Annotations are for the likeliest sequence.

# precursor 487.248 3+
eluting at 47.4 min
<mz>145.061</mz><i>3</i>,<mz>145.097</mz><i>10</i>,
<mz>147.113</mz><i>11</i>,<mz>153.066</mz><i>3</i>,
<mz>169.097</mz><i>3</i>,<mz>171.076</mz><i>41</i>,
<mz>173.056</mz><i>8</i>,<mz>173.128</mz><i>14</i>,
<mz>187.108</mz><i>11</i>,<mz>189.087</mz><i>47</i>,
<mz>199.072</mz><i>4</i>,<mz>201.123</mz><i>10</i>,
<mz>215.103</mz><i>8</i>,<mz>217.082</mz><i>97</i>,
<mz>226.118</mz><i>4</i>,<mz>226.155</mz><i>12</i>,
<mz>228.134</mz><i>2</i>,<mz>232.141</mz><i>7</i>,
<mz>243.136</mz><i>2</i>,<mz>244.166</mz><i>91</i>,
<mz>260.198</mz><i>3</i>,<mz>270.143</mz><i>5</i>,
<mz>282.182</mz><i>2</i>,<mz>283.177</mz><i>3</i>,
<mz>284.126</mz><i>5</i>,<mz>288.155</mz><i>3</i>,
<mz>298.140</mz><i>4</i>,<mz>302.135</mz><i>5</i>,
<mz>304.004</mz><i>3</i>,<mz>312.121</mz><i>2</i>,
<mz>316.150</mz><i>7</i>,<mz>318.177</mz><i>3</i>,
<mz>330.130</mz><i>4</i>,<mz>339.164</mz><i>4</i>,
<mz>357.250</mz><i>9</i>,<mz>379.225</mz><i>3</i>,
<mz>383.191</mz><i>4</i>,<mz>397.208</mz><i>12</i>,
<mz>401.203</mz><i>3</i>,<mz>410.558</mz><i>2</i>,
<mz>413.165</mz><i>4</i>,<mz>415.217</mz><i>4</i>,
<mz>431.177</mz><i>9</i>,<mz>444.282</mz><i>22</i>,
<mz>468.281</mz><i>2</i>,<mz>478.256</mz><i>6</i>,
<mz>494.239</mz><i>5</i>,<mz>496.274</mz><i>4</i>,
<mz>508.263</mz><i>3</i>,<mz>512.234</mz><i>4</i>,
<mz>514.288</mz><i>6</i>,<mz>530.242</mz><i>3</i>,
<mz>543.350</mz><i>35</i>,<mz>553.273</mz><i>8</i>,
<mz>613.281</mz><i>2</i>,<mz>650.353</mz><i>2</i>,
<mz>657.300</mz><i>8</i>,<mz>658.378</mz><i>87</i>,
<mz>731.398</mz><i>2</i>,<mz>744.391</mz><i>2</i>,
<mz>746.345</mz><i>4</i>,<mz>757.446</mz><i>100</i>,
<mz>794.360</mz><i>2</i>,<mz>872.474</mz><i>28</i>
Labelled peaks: 147.113: y1 | 244.166: y2 | 187.108: y3^2 | 316.150: y5^2 | 872.474: y7 | 201.123: b2 | 415.217: b7^2 | 226.155: y2-18 | 613.281: y5-18 | 173.128: a2
Best candidate: SLEEEKLEEEPK
Match probability: 0.90
Theoretical neutral mass: 1458.7090 Da
Cleavages seen: 6 of 11
Protein: Dynein axonemal heavy chain 12 (DNAH12, A0A3Q1M7D1)
Organism: Bos taurus
Precursor neutral mass: 1458.722 Da
Order not fixed by the main ion series: S1-L2, K6-L7
Another precursor seems to contribute: TDVDVSLPK/2 at m/z 487.26, with 217.082: b2 | 357.250: y3 | 431.177: b4 | 444.282: y4 | 530.242: b5 | 543.350: y5 | 658.378: y6 | 757.446: y7

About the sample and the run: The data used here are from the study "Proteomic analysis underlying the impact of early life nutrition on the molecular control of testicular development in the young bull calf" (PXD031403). Biological source: Bos taurus. Recorded for this sample: material: testes parenchyma. The proteins had been digested by trypsin. Peptides were fragmented with HCD and the spectra were recorded on Q Exactive.